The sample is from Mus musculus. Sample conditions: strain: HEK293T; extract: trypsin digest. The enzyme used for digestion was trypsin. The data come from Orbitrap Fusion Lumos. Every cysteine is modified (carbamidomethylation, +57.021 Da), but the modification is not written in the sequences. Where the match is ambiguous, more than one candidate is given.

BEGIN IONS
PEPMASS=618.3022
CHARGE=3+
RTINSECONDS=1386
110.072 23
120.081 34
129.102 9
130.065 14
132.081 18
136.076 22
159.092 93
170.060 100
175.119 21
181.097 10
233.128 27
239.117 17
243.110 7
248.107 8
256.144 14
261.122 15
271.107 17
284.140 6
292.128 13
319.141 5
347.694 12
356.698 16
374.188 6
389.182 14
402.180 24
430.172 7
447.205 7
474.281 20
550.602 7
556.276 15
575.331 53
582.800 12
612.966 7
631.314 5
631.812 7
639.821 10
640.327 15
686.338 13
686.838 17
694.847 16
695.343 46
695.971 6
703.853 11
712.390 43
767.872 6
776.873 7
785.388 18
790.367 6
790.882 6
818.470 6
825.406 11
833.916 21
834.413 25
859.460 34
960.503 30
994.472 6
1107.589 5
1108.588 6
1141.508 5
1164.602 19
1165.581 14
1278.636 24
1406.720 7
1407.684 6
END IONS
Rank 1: WPYQNGFTFHTWLR (99%)
PTMs: none
Precursor error: +0.1 ppm
Explained intensity: 69%
Bonds covered: 12 of 13
Protein match: Lipopolysaccharide-responsive and beige-like anchor protein (Lrba, Q9ESE1)
Neutral mass: 1851.885 Da
Fragment assignments: H immonium at 110.072, F immonium at 120.081, Y immonium at 136.076, W immonium at 159.092, y1 at 175.119, internal-PY-CO at 233.128, internal-QN at 243.110, a2 at 256.144, internal-PY at 261.122, b2 at 284.140, internal-YQ at 292.128, internal-NGF at 319.141, y5-H2O++ at 347.694, y5++ at 356.698, internal-PYQ at 389.182, b3 at 447.205, y3 at 474.281, y13+++ at 556.276, y4 at 575.331, y9++ at 582.800, y10-NH3++ at 631.314, y10-NH3++ M+1 at 631.812, y10++ at 639.821, y11-H2O++ at 694.847, y11-NH3++ at 695.343, y11++ at 703.853, y5 at 712.390, y12-NH3++ at 776.873, y12++ at 785.388, y13-NH3++ at 825.406, y13++ at 833.916, y13++ M+1 at 834.413, y6 at 859.460, y7 at 960.503, y8 at 1107.589, y8 M+1 at 1108.588, b9 at 1141.508, y9 at 1164.602, y10 at 1278.636, y11 at 1406.720